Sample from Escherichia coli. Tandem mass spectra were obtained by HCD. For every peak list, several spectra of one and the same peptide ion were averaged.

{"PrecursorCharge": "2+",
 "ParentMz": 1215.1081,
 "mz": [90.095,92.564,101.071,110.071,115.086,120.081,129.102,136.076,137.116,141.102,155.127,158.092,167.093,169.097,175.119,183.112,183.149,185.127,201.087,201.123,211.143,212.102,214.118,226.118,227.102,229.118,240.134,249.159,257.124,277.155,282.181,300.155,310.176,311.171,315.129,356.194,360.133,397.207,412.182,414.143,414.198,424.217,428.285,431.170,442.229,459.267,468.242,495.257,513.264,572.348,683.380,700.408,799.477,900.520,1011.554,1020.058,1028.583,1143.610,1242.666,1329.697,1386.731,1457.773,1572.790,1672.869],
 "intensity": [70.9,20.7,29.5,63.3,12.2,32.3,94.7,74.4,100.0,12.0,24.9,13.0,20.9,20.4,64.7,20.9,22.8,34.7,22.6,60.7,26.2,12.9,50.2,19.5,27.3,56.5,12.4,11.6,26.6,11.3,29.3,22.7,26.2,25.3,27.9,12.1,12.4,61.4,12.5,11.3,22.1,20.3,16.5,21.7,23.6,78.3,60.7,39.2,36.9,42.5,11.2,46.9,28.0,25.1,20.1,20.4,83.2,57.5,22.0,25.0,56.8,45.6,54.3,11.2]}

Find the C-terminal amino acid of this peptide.
Arginine, symbol R.

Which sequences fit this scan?
1) EVVNAACAVDAGSVDQTVQLGQVR - 0.99

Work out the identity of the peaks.
- 101.07: imm. Q
- 158.09: y1-NH3
- 175.12: y1
- 201.12: a2
- 214.12: internal VN
- 229.12: b2
- 257.12: internal NAA
- 310.18: b3-H2O
- 356.19: internal VNAA
- 360.13: internal NAAC
- 424.22: b4-H2O
- 442.23: b4
- 459.27: y4
- 495.26: b5-H2O
- 513.26: b5
- 572.35: y5
- 683.38: y6-NH3
- 700.41: y6
- 799.48: y7
- 900.52: y8
- 1011.55: y9-NH3
- 1028.58: y9
- 1143.61: y10
- 1242.67: y11
- 1386.73: y13
- 1457.77: y14
- 1572.79: y15

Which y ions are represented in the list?
y1, y4, y5, y6, y7, y8, y9, y10, y11, y13, y14 and y15.

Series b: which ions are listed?
b2, b4 and b5.

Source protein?
Type-1 fimbrial protein, A chain (fimA, P04128), residues 38 to 61.